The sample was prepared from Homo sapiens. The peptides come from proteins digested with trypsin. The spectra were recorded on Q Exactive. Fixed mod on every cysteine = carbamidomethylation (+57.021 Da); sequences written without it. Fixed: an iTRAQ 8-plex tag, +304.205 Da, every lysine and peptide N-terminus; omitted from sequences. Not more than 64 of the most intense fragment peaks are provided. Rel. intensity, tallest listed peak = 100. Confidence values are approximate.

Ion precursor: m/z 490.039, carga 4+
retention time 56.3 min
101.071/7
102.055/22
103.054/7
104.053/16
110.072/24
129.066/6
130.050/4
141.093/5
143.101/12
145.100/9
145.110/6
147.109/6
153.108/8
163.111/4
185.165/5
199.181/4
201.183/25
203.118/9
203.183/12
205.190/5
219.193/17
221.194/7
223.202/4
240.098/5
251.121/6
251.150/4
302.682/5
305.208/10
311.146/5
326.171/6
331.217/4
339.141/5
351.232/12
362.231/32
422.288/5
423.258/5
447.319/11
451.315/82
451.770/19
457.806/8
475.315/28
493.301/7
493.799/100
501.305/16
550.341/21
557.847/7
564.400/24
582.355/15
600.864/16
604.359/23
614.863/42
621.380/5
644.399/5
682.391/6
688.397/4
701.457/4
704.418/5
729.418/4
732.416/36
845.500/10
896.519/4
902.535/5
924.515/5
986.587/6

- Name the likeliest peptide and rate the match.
  SLRPLDIEFMK
Probability correct: 0.99

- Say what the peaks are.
  102.055 → E immonium
104.053 → M immonium
305.208 → cleaved tag
326.171 → int(PLD)
331.217 → b3++
451.315 → y1
493.799 → b6++
550.341 → b7++
582.355 → y2
614.863 → b8++
644.399 → b3-NH3
688.397 → b9++
729.418 → y3
986.587 → b6

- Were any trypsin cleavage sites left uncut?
  Missed sites: 0.

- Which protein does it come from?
  Septin-9 (SEPTIN9, Q9UHD8), residues 421 to 431 (other genes whose proteins hold it: 1).

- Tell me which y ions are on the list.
  y1, y2 and y3.

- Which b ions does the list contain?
  b3, b6, b7, b8 and b9.